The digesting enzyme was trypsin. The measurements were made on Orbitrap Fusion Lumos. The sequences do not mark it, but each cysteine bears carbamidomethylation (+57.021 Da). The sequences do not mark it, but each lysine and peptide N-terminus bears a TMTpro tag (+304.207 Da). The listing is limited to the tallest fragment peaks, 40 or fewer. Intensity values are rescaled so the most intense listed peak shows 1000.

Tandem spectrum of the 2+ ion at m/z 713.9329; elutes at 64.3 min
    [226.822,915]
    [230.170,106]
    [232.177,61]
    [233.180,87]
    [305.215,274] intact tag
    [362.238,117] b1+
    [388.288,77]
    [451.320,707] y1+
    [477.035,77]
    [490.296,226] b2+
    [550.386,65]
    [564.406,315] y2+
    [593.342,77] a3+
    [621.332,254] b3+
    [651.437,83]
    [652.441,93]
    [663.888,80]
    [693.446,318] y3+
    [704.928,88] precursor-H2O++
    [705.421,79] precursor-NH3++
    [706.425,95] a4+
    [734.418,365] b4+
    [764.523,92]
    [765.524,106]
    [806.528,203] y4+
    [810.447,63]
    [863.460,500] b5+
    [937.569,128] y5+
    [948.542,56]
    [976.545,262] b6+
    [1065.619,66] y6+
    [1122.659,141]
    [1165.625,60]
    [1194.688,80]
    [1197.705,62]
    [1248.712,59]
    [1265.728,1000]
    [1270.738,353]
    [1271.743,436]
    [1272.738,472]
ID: GQMIQ(deam)LK (almost certain)
PTMs: deamidation on Q5 | Theoretical neutral mass: 1425.8511 Da | Matched intensity: 47% | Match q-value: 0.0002 | Order not shown by the fragments: none